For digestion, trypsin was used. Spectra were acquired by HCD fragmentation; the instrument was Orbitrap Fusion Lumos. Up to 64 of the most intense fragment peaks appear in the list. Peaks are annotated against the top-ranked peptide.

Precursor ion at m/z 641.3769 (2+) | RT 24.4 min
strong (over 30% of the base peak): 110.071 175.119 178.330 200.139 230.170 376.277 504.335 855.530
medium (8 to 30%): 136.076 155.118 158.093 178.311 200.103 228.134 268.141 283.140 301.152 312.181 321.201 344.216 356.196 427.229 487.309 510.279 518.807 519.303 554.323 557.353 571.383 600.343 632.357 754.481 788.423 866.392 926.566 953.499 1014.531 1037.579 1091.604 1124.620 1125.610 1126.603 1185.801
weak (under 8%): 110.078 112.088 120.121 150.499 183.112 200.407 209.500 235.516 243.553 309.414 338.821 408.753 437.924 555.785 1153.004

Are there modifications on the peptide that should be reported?
Yes, the peptide carries a TMT 6/10/11-plex tag on K9.

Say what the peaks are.
504.335 y2; 200.139 a2; 230.170 intact tag; 376.277 y1; 855.530 y5; 110.071 imm H; 926.566 y6; 754.481 y4; 228.134 b2; 519.303 y7-NH3++; 283.140 int QAT-H2O; 487.309 y2-NH3; 356.196 b3; 518.807 y7-H2O++; 427.229 b4; 301.152 int QAT

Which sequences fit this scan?
NIQATLHQK[TMT6plex] (firm)

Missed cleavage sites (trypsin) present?
Count: 0.

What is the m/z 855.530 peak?
The ion y5 gives the peak at m/z 855.530; it corresponds to the last 5 residues (TLHQK), charge 1+.